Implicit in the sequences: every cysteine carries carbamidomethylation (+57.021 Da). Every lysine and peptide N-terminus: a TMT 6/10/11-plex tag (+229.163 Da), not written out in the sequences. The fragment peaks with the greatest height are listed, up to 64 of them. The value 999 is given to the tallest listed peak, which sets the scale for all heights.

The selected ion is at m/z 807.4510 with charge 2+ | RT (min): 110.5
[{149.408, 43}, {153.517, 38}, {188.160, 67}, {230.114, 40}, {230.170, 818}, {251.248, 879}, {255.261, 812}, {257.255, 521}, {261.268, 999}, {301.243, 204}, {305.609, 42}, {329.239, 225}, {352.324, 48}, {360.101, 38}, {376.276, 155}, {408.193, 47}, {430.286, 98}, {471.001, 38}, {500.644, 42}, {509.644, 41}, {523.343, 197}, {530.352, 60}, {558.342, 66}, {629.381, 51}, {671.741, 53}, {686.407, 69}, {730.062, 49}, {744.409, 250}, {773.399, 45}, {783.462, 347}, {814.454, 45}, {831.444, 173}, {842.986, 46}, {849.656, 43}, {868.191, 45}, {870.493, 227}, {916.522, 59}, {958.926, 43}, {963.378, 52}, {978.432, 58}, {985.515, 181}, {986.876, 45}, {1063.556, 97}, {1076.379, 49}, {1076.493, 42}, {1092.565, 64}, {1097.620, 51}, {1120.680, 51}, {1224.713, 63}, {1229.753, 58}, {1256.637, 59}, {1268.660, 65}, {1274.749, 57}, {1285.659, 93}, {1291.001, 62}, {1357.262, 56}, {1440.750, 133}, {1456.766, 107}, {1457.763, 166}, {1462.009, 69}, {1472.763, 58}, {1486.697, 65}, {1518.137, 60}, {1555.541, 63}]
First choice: VTQADSPYFK (confidence 99%)
Molecular formula: C69[13C]8H118N14[15N]2O21; Intensity explained: 36%; Cleavages seen: 9 of 9; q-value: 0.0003; Observed mass: 1612.887 Da
Peak identities: intact tag = 230.170; a1 = 301.243; b1 = 329.239; y1 = 376.276; PYF internal = 408.193; b2 = 430.286; y2 = 523.343; a3 = 530.352; b3 = 558.342; b4 = 629.381; y3 = 686.407; b5 = 744.409; y4 = 783.462; b6 = 831.444; y5 = 870.493; y6 = 985.515; y9 = 1285.659

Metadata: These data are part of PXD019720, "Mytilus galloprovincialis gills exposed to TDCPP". The specimen is from Mytilus galloprovincialis. Experimental condition: run type: fraction series; material: gills; mixed conditions: control, solvent control (acetone) and TDCPP 10 µg/L at 7 and 28 days; extract: high pH reversed-phase peptide fraction; fraction: fraction 5. The protease here was trypsin. The data come from LTQ Orbitrap Elite.